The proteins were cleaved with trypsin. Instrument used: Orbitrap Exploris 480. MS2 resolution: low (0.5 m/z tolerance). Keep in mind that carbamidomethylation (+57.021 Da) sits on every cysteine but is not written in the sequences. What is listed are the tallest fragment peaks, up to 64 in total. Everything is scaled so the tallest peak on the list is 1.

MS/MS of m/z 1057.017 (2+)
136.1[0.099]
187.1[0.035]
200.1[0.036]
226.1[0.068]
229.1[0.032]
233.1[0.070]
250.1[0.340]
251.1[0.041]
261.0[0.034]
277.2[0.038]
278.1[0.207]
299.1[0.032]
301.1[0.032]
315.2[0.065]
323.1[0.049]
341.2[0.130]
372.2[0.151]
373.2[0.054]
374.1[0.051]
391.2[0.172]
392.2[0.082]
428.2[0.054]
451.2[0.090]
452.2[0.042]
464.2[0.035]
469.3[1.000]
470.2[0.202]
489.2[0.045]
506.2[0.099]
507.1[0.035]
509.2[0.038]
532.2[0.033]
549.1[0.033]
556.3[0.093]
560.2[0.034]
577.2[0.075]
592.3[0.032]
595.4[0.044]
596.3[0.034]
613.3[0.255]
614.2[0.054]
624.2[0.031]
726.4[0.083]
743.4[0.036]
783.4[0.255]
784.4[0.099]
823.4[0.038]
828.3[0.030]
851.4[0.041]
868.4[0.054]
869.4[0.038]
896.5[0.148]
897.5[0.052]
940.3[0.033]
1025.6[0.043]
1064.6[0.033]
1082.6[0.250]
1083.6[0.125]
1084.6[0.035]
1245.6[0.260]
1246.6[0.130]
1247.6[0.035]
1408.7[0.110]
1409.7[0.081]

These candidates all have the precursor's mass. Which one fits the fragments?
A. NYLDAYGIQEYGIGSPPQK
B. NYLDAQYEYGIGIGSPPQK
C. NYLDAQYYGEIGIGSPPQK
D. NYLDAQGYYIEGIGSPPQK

Answer: C
Matched b and y ions stand at 10 for A, 14 for B, 16 for C and 12 for D.

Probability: 0.99
Matched peaks: 372.2 [y3], 469.3 [y4], 556.3 [y5], 613.3 [y6], 726.4 [y7], 783.4 [y8], 896.5 [y9], 1025.6 [y10], 1082.6 [y11], 1245.6 [y12], 1408.7 [y13], 278.1 [b2], 391.2 [b3], 506.2 [b4], 577.2 [b5], 868.4 [b7], 451.2 [y4-18], 595.4 [y6-18], 1064.6 [y11-18], 261.0 [b2-17], 489.2 [b4-17], 560.2 [b5-17], 851.4 [b7-17], 250.1 [a2], 136.1 [imm Y], 470.2 [y4+i], 507.1 [b4+i], 614.2 [y6+i], 784.4 [y8+i], 869.4 [b7+i], 897.5 [y9+i], 1083.6 [y11+i], 1246.6 [y12+i], 1409.7 [y13+i]